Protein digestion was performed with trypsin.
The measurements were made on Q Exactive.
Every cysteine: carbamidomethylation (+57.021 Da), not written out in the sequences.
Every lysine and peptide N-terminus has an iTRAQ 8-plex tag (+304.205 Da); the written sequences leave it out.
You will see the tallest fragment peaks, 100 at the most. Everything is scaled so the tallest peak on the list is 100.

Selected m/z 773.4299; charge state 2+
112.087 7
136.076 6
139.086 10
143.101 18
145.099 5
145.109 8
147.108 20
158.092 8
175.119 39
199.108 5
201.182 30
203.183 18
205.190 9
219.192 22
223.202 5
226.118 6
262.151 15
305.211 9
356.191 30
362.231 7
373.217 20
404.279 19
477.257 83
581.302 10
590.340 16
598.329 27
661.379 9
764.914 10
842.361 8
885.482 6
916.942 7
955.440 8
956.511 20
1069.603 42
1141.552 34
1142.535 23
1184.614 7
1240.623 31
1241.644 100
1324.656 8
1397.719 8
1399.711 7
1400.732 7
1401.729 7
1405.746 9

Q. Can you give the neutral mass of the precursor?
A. 1544.845 Da, calculated as (m/z − 1.00728) × 2.

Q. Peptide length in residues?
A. 12 residues in total.

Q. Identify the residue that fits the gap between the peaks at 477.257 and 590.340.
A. The peaks are 113.083 apart, matching leucine or isoleucine (L/I) with residue mass 113.084.

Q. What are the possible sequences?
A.
* GDIASSLPQPTR (0.99)

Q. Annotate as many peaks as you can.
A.
imm R-NH3: 112.087
y1-NH3: 158.092
y1: 175.119
PT internal: 199.108
PQ internal: 226.118
intact tag: 305.211
y3-NH3: 356.191
b1: 362.231
y3: 373.217
b2: 477.257
y5-NH3: 581.302
b3: 590.340
y5: 598.329
b4: 661.379
precursor-NH3 2+: 764.914
y8: 885.482
y9: 956.511
y10: 1069.603
y11: 1184.614

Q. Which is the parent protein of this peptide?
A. carnitine O-palmitoyltransferase (A0A192AB56), residues 506 to 517 (not unique: other genes encoding it, 1).

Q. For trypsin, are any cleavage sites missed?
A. No, none.